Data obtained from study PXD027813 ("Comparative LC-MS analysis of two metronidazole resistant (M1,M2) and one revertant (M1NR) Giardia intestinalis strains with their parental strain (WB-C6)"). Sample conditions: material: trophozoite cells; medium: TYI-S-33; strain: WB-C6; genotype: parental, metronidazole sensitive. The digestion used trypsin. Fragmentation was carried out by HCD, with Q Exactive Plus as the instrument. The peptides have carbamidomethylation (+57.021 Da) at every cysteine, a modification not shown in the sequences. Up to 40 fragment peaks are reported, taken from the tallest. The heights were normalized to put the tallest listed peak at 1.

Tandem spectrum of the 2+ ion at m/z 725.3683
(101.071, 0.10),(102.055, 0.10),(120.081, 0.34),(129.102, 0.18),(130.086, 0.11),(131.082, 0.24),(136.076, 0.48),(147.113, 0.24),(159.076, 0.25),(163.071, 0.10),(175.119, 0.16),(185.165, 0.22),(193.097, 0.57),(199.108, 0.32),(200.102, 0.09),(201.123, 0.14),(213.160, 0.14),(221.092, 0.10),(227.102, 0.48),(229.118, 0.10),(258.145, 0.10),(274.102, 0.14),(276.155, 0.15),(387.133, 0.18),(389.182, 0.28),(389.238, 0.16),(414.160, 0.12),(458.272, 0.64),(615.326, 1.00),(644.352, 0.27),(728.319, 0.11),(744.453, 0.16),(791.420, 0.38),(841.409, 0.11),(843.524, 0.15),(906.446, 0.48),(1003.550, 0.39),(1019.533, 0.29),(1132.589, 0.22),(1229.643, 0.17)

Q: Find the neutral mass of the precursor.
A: That works out to 1448.722 Da: (m/z − 1.00728) × 2.

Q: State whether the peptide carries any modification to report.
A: Negative.

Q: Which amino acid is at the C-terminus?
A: Residue: lysine (K).

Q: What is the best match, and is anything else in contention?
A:
#1 GYPECVELLLEK - 99%

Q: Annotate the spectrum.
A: 102.055 -> immonium E; 129.102 -> y1-H2O; 130.086 -> y1-NH3; 136.076 -> immonium Y; 147.113 -> y1; 193.097 -> a2; 199.108 -> int PE-CO; 201.123 -> int VE-CO; 221.092 -> b2; 227.102 -> int PE; 229.118 -> int VE; 258.145 -> y2-H2O; 276.155 -> y2; 387.133 -> int PEC; 389.238 -> y3; 615.326 -> y10²⁺; 744.453 -> y6; 843.524 -> y7; 1003.550 -> y8; 1132.589 -> y9; 1229.643 -> y10
Likely interfering peptide: SADGTLDFWPSVR, charge 2, m/z 725.85; its peaks: 159.076 -> b2; 175.119 -> y1; 274.102 -> b3; 458.272 -> y4; 644.352 -> y5; 791.420 -> y6; 906.446 -> y7; 1019.533 -> y8